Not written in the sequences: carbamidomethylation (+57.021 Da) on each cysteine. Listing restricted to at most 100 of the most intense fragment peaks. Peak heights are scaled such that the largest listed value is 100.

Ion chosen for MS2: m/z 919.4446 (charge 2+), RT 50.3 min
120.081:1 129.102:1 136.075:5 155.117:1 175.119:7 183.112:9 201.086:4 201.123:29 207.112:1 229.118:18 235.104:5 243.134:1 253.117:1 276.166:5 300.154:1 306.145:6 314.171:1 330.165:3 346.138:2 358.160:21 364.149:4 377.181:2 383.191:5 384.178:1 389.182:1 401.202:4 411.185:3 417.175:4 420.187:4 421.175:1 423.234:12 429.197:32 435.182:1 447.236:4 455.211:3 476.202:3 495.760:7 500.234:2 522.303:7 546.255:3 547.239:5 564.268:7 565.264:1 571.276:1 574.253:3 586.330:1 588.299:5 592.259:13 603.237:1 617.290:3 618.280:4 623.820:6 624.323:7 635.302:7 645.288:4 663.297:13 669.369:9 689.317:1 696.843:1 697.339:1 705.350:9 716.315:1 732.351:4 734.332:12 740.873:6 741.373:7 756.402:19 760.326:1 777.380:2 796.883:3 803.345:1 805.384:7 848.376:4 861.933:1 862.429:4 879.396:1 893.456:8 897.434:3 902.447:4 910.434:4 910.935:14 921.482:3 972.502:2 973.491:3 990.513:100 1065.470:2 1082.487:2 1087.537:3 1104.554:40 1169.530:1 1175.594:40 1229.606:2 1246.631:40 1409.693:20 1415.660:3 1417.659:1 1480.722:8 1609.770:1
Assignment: N[Deamidated]LEAYAANPHSFVFTR, 99%
Mods: deamidation on N1; Molecular formula: C84H120N22O25; Bonds covered: 15 of 15; Source protein: Suppressor of SWI4 1 homolog (PPAN, Q9NQ55); Position in protein: 21-36; Measured neutral mass: 1836.875 Da; Order not fixed by the main ion series: none
Fragment assignments: 175.119 y1, 276.166 y2, 423.234 y3, 522.303 y4, 669.369 y5, 756.402 y6, 893.456 y7, 990.513 y8, 495.760 y8 2+, 1104.554 y9, 1175.594 y10, 588.299 y10 2+, 1246.631 y11, 623.820 y11 2+, 1409.693 y12, 705.350 y12 2+, 1480.722 y13, 740.873 y13 2+, 1609.770 y14, 805.384 y14 2+, 861.933 y15 2+, 229.118 b2, 358.160 b3, 429.197 b4, 592.259 b5, 663.297 b6, 734.332 b7, 848.376 b8, 1082.487 b10, 1415.660 b13, 972.502 y8-H2O, 973.491 y8-NH3, 1087.537 y9-NH3, 1229.606 y11-NH3, 696.843 y12-NH3 2+, 732.351 y13-NH3 2+, 796.883 y14-NH3 2+, 411.185 b4-H2O, 574.253 b5-H2O, 645.288 b6-H2O, 1065.470 b10-NH3, 201.123 a2, 330.165 a3, 401.202 a4, 564.268 a5, 635.302 a6, 910.434 parent-H2O 2+, 910.935 parent-NH3 2+, 201.086 int. EA, 243.134 int. LE, 306.145 int. AYA, 314.171 int. LEA, 346.138 int. EAY-H2O, 364.149 int. EAY, 377.181 int. AYAA, 420.187 int. YAAN, 120.081 immonium F, 136.075 immonium Y, 624.323 y11 2+ isotope, 697.339 y12-NH3 2+ isotope, 741.373 y13 2+ isotope

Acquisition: Organism(s): Homo sapiens. Proteins were subjected to digestion with trypsin. Fragmentation used: HCD.